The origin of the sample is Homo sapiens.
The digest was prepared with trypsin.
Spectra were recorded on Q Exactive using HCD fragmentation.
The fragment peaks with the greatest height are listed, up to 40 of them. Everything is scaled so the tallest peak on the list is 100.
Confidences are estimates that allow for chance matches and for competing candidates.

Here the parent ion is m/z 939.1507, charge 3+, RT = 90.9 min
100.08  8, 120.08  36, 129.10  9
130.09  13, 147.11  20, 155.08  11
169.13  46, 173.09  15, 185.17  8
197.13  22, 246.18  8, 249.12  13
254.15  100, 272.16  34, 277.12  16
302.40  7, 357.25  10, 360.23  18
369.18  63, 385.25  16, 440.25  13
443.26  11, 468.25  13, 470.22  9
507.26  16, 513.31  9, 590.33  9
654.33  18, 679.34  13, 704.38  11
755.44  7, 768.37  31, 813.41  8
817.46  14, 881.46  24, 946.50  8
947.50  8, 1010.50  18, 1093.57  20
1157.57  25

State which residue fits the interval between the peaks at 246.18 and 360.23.
The difference is 114.05, which corresponds to asparagine (N), residue mass 114.04.

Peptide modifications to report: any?
Yes: a diglycine remnant of ubiquitin on K6 and oxidation on M21.

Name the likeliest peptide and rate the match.
ATVLQK[+114.0429]TSFTPVGDVFELNFM[+15.9949]NVK
Match confidence: 99%

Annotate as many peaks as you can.
120.08 (imm F) | 129.10 (y1-H2O) | 130.09 (y1-NH3) | 147.11 (y1) | 155.08 (b2-H2O) | 169.13 (int. PV-CO) | 173.09 (b2) | 197.13 (int. PV) | 246.18 (y2) | 249.12 (int. FT) | 254.15 (b3-H2O) | 272.16 (b3) | 277.12 (int. FE) | 357.25 (a4) | 360.23 (y3) | 369.18 (int. PVGD) | 385.25 (b4) | 443.26 (y4-CH4SO) | 468.25 (int. PVGDV) | 507.26 (y4) | 513.31 (b5) | 590.33 (y5-CH4SO) | 654.33 (y5) | 704.38 (y6-CH4SO) | 755.44 (b6) | 768.37 (y6) | 817.46 (y7-CH4SO) | 881.46 (y7) | 946.50 (y8-CH4SO) | 947.50 (y8-CH4SO 13C) | 1010.50 (y8) | 1093.57 (y9-CH4SO) | 1157.57 (y9)

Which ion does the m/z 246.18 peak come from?
It is y2 at m/z 246.18: the last 2 residues (VK), charge 1+.

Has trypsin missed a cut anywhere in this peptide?
Missed sites: 0.

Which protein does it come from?
Dolichyl-diphosphooligosaccharide--protein glycosyltransferase subunit 2 (RPN2, P04844), residues 317 to 340.

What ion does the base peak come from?
The signal at m/z 254.15 is annotated b3-H2O: the first 3 residues (ATV), charge 1+ after loss of water.